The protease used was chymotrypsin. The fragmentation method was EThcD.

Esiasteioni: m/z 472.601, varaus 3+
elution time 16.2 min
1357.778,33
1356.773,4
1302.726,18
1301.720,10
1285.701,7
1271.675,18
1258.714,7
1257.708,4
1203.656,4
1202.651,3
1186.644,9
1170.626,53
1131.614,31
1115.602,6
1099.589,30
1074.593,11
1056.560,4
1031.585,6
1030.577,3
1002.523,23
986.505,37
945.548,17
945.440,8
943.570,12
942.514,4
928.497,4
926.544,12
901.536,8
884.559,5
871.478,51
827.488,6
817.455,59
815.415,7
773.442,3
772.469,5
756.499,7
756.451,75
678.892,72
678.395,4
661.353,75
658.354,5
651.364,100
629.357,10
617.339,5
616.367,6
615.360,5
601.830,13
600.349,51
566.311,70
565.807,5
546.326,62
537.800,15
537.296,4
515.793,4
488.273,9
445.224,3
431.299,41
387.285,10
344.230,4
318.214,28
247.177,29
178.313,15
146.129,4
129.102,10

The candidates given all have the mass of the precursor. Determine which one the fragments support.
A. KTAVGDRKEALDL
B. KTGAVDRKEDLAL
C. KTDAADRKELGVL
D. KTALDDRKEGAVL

D: KTALDDRKEGAVL. Ion matches (b, y, c and z): 12 for A, 7 for B, 9 for C and 29 for D.

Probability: 0.99
Annotation: 651.364 [c12^2]; 661.353 [c6]; 756.451 [z7]; 566.311 [c10^2]; 546.326 [c5]; 817.455 [c7]; 1170.626 [z11]; 600.349 [z6]; 871.478 [z8]; 431.299 [c4]; 986.505 [z9]; 1131.614 [c10]; 1099.589 [z10]; 247.177 [c2]; 318.214 [c3]; 1002.523 [y9]; 1271.675 [z12]; 945.548 [c8]; 537.800 [c9^2]; 601.830 [c11^2]; 1074.593 [c9]; 1301.720 [c12]; 1186.644 [y11]; 488.273 [y5]; 1115.602 [y10]; 616.367 [y6]; 772.469 [y7]; 146.129 [c1]; 1203.656 [c11+i]; 1202.651 [c11]